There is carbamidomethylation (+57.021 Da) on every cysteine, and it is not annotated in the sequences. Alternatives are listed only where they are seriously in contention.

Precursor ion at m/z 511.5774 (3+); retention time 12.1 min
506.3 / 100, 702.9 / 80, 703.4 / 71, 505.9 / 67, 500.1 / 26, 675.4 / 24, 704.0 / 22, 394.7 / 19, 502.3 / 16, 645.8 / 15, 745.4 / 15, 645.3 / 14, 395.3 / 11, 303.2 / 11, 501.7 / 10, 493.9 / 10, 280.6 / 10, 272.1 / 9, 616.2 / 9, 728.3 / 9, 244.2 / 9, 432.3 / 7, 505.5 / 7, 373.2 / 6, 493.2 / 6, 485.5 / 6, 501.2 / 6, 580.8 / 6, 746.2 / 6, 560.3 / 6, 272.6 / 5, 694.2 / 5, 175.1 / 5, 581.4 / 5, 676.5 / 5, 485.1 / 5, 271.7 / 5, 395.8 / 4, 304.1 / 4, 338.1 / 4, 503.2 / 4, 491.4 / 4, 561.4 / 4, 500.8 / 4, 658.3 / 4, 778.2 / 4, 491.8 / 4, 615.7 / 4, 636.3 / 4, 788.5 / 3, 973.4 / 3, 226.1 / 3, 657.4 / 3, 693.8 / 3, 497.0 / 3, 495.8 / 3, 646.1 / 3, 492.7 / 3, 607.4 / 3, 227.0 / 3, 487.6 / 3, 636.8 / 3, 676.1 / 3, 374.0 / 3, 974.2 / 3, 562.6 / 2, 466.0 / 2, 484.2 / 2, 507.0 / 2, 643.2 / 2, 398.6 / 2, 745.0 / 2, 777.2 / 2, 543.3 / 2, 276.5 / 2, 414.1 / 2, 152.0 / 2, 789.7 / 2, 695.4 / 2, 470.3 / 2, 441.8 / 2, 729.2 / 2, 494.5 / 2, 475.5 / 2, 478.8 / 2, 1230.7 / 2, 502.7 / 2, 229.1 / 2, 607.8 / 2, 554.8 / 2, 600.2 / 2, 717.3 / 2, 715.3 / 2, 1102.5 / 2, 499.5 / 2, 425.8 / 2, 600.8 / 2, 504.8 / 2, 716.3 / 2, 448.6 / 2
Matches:
  KDEENELDQEKR | 0.99
Modified residues: none
Chemical formula: C61H101N19O27
Precursor mass error: -0.7 ppm
Intensity explained: 41%
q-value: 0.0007
Organism: Homo sapiens
Measured neutral mass: 1531.710 Da
Stretches of unproven order: none
Assignments:
- 175.1: y(1) +R
- 303.2: y(2) +K
- 432.3: y(3) +E
- 560.3: y(4) +Q
- 280.6: y(4)^2+
- 675.4: y(5) +D
- 788.5: y(6) +L
- 394.7: y(6)^2+
- 580.8: y(9)^2+ +ENE
- 645.8: y(10)^2+ +E
- 702.9: y(11)^2+ +D
- 244.2: b(2) +KD
- 502.3: b(4) +EE
- 616.2: b(5) +N
- 745.4: b(6) +E
- 973.4: b(8) +LD
- 657.4: y(5)-18
- 658.3: y(5)-17
- 484.2: b(4)-18
- 728.3: b(6)-17
- 505.9: p-18^3+
- 729.2: b(6)-17 isotope
- 746.2: b(6) isotope
- 974.2: b(8) isotope

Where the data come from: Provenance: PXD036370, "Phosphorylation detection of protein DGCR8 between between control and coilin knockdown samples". Organism of origin: Homo sapiens. Conditions of this sample: material: DGCR8 protein gel band; genotype: control; extract: in-gel tryptic digest. Digestion of the proteins employed trypsin. Fragmentation was carried out by CID, with Orbitrap Fusion as the instrument. Fragment m/z values are accurate only to about 0.5.